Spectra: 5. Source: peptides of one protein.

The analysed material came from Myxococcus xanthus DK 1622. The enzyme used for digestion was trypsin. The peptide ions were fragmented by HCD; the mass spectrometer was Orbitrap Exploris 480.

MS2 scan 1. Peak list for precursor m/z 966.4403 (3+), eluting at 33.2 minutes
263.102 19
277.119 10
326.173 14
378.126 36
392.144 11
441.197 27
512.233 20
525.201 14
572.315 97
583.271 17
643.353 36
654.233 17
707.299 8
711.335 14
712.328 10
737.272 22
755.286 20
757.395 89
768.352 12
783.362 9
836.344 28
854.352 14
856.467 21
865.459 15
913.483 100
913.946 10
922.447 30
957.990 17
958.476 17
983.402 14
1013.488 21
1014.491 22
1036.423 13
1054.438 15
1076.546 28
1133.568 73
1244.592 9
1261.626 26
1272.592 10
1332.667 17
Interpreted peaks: 572.315 [y6]; 643.353 [y7 +A]; 757.395 [y8 +N]; 856.467 [y9 +V]; 913.483 [y10 +G]; 1076.546 [y11 +Y]; 1133.568 [y12 +G]; 1261.626 [y13 +Q]; 1332.667 [y14 +A]; 922.447 [y19^2+]; 263.102 [b2 +DF]; 378.126 [b3 +D]; 525.201 [b4 +F]; 654.233 [b5 +E]; 755.286 [b6 +T]; 854.352 [b7 +V]; 983.402 [b8 +E]; 1054.438 [b9 +A]; 1244.592 [y13-17]; 913.946 [y19-17^2+]; 1013.488 [y21-18^2+]; 737.272 [b6-18]; 836.344 [b7-18]; 1036.423 [b9-18]; 277.119 [internal FE]; 326.173 [internal PVE]; 392.144 [internal DFE]; 441.197 [internal PVED]; 512.233 [internal PVEDA]; 583.271 [internal PVEDAA]
Ranked matches:
* DFDFETVEAPVEDAAQGYGVNAPAGTAR | 0.90

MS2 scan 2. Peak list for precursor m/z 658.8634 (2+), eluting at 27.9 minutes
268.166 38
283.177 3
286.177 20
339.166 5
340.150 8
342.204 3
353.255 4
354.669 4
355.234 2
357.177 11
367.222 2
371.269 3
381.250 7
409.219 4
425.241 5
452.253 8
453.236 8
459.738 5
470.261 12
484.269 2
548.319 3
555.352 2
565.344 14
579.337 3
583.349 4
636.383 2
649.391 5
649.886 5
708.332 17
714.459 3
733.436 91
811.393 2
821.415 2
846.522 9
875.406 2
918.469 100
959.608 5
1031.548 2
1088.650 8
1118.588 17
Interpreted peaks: 409.219 [y3 +AYR]; 708.332 [y6 +PSD]; 354.669 [y6^2+]; 821.415 [y7 +L]; 918.469 [y8 +P]; 459.738 [y8^2+]; 1031.548 [y9 +I]; 1118.588 [y10 +S]; 286.177 [b3 +VVS]; 268.166 [b3-18]; 381.250 [b4-18]
Ranked matches:
* VVSIPLPSDAYR | 0.99
Likely co-fragmented peptide: QVELLPAPPPVR/2 at m/z 658.39, with 357.177 [b3]; 470.261 [b4]; 565.344 [y5]; 583.349 [b5]; 636.383 [y6]; 733.436 [y7]; 846.522 [y8]; 959.608 [y9]; 1088.650 [y10]

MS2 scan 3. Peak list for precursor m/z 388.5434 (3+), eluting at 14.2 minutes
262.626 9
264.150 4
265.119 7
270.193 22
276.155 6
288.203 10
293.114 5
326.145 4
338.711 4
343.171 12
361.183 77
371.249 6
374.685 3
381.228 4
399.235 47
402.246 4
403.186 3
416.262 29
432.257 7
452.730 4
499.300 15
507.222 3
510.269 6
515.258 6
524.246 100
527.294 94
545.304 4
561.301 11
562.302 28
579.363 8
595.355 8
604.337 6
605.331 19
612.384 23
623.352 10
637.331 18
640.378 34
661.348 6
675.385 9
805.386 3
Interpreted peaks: 361.183 [y3 +EGR]; 524.246 [y4 +Y]; 262.626 [y4^2+]; 637.331 [y5 +L]; 270.193 [b2 +RL]; 399.235 [b3 +E]; 527.294 [b4 +Q]; 264.150 [b4^2+]; 640.378 [b5 +L]; 343.171 [y3-18]; 507.222 [y4-17]; 374.685 [y6-17^2+]; 381.228 [b3-18]; 510.269 [b4-17]; 623.352 [b5-17]; 499.300 [a4]; 612.384 [a5]; 265.119 [internal YE-28]; 293.114 [internal YE]
Ranked matches:
* RLEQLYEGR | 0.99

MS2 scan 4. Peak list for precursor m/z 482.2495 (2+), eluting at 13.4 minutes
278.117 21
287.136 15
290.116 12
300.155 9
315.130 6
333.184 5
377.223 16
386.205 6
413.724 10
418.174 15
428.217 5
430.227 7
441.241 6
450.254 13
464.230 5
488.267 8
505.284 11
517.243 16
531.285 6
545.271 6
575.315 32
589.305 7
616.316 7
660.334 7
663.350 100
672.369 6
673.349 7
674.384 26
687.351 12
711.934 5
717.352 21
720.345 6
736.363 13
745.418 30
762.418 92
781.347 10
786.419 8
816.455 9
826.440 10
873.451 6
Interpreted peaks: 575.315 [y5]; 674.384 [y6 +V]; 745.418 [y7 +A]; 816.455 [y8 +A]; 290.116 [b3 +M[+15.9949]AA]
Ranked matches:
* M[+15.9949]AAVSVVDR | 0.99
Likely co-fragmented peptide: AEVSAQMVK/2 at m/z 481.75, with 300.155 [b3]; 377.223 [y3]; 663.350 [y6]; 762.418 [y7]

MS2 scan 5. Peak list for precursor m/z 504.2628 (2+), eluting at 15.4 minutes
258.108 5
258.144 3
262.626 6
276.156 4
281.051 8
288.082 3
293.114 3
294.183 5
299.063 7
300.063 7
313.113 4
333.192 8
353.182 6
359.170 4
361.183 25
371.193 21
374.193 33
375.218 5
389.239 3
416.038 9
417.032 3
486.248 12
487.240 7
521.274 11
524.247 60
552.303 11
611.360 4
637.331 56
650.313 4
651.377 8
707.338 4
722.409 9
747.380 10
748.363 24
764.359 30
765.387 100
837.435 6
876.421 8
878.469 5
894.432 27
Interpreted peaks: 361.183 [y3 +EGR]; 524.247 [y4 +Y]; 262.626 [y4^2+]; 637.331 [y5 +L]; 765.387 [y6 +Q]; 894.432 [y7 +E]; 371.193 [b3 +LEQ]; 747.380 [y6-18]; 748.363 [y6-17]; 374.193 [y6-18^2+]; 876.421 [y7-18]; 353.182 [b3-18]; 258.108 [internal EQ]; 293.114 [internal YE]
Ranked matches:
* LEQLYEGR | 0.99
Likely co-fragmented peptide: ELGGESTWK/2 at m/z 503.75, with 333.192 [y2]; 521.274 [y4]; 650.313 [y5]; 707.338 [y6]; 764.359 [y7]

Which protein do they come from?
MJ0042 family finger-like domain/tetratricopeptide repeat protein (MXAN_1942, Q1DAZ3).